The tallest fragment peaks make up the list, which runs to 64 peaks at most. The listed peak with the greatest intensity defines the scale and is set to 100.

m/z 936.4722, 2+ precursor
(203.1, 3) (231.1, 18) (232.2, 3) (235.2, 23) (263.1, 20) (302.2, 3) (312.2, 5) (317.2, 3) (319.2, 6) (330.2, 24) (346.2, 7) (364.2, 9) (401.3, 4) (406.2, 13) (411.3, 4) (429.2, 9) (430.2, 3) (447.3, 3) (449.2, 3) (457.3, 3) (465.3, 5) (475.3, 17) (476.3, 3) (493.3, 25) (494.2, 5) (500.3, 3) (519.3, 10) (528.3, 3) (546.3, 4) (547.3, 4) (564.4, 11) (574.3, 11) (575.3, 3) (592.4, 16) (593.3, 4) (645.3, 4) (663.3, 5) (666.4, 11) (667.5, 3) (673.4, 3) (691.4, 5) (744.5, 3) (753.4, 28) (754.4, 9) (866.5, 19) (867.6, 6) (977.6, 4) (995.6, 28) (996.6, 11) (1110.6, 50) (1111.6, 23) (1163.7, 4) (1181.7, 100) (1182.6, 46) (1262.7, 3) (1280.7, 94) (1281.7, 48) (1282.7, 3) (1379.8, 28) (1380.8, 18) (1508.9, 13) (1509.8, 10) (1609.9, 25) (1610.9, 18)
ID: YVTEVVADEISFLSSGR [99%]
Modified residues: none | Chemical formula: C83H130N20O29 | Intensity explained: 88% | Cleavages seen: 14 of 16 | Measured neutral mass: 1870.930 Da | Stretches of unproven order: Y1-V2, G16-R17
Matched peaks: 1181.7: y_11, 1280.7: y_12, 1110.6: y_10, 1281.7: y_12 isotope, 1182.6: y_11 isotope, 995.6: y_9, 753.4: y_7, 1379.8: y_13, 493.3: b_4, 1609.9: y_15, 1111.6: y_10 isotope, 235.2: a_2, 263.1: b_2, 866.5: y_8, 1380.8: y_13 isotope, 1610.9: y_15 isotope, 475.3: b_4-H2O, 592.4: b_5, 406.2: y_4, 1508.9: y_14, 996.6: y_9 isotope, 564.4: a_5, 574.3: b_5-H2O, 666.4: y_6, 519.3: y_5, 1509.8: y_14 isotope, 754.4: y_7 isotope, 364.2: b_3, 346.2: b_3-H2O, 319.2: y_3, 867.6: y_8 isotope, 494.2: b_4 isotope, 663.3: a_6, 691.4: b_6, 465.3: a_4, 1163.7: y_11-H2O, 977.6: y_9-H2O, 593.3: b_5 isotope, 232.2: y_2, 1262.7: y_12-H2O, 302.2: y_3-NH3, 744.5: b_7-H2O, 673.4: b_6-H2O, 667.5: y_6 isotope

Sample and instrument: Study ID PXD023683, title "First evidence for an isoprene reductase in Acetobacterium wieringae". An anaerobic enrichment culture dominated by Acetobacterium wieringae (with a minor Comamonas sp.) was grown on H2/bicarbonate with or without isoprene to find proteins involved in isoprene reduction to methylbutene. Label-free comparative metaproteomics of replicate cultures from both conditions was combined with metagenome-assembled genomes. Cleaved with trypsin. Instrument used: Orbitrap Fusion Lumos. Fragmentation used: HCD. Expect fragment mass errors of up to 0.5 m/z.